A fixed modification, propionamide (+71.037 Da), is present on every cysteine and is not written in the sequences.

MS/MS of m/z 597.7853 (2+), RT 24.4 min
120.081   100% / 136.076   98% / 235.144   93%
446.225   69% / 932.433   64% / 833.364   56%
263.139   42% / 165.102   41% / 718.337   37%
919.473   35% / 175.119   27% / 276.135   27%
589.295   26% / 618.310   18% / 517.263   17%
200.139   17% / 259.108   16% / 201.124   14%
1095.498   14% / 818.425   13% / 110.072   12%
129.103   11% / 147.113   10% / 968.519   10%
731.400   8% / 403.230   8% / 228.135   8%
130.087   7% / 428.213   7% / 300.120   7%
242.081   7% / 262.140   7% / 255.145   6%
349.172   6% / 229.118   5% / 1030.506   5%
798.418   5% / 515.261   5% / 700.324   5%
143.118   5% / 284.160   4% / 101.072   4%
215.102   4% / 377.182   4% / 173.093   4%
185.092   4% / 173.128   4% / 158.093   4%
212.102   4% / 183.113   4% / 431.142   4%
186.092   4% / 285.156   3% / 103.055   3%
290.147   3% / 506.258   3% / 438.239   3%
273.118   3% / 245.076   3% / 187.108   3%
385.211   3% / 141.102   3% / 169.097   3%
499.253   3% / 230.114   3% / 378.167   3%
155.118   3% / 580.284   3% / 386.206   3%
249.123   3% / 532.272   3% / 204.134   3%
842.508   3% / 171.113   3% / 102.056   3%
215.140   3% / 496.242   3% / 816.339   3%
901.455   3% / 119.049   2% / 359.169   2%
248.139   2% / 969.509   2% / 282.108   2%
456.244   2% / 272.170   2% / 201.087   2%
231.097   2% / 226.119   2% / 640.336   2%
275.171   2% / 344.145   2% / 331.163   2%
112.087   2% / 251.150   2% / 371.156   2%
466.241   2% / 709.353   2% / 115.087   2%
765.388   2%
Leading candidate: VYVDEGEIDR [near certain]
Mods: none
Chemical formula: C51H79N13O20
Calculated monoisotopic mass: 1193.5564 Da
Explained intensity: 47%
Backbone bonds with an ion: 9 of 9
Order taken from the database: none
Assignments: imm E at 102.056, imm R-NH3 at 112.087, imm Y at 136.076, y1-NH3 at 158.093, y1 at 175.119, int VD-CO at 187.108, int ID-CO at 201.124, int VD at 215.102, int ID at 229.118, a2 at 235.144, int DE at 245.076, b2 at 263.139, y2-NH3 at 273.118, y2 at 290.147, int VDE at 344.145, int YVD at 378.167, y3-NH3 at 386.206, y3 at 403.230, int DEGE at 431.142, y4 at 532.272, y5 at 589.295, y6-H2O at 700.324, y6 at 718.337, y7-NH3 at 816.339, y7 at 833.364, y8 at 932.433, y9 at 1095.498
Likely interfering peptide: FQTSLTAPSDK, charge 2, m/z 597.80; its peaks: y1 at 147.113, y2 at 262.140, b2 at 276.135, y3 at 349.172, b3 at 377.182, y4 at 446.225, y5 at 517.263, y6 at 618.310, y8 at 818.425, y9 at 919.473

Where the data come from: Digest: trypsin. Acquisition instrument: Q Exactive.